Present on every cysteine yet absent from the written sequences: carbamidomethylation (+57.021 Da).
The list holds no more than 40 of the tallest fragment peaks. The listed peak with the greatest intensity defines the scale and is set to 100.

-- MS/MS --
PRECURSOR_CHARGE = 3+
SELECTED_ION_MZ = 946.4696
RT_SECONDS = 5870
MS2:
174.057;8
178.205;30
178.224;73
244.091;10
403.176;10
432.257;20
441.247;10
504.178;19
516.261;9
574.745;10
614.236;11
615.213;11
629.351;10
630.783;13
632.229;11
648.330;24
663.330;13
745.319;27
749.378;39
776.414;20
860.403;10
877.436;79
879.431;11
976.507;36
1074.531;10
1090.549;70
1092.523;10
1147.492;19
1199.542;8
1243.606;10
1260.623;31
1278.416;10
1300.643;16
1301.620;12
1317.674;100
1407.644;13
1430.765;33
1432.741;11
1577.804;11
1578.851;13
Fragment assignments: 1317.674 (y13), 877.436 (y8), 1090.549 (y10), 749.378 (y7), 976.507 (y9), 1430.765 (y14), 745.319 (b6), 648.330 (y6), 432.257 (y4), 504.178 (b4), 1147.492 (b8), 1300.643 (y13-NH3), 1407.644 (b10), 630.783 (b9^2), 663.330 (int CK[GG]LF), 632.229 (b5), 1577.804 (y15), 615.213 (b5-NH3), 244.091 (int EN), 860.403 (y8-NH3), 403.176 (int CK[GG]), 516.261 (int LCK[GG]), 174.057 (b1)
Top hit: [Acetyl]-MENSQLCK[GG]LFIGGLNVQTSESGLR, 99%
Molecular formula: C119H197N35O41S2
Mass error: +0.8 ppm
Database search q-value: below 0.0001

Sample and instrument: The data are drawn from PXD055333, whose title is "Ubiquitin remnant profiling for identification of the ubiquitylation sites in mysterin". Source species: Homo sapiens. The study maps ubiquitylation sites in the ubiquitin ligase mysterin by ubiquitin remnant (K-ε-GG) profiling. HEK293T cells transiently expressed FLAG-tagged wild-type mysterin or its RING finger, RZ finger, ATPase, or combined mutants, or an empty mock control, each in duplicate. Conditions of this sample: strain: HEK293T; material: cells; genotype: mysterin RZ finger mutant (H4509A) overexpression; extract: K-ε-GG ubiquitin remnant peptide enrichment. Proteins were subjected to digestion with trypsin. Measured on Orbitrap Fusion Lumos (HCD).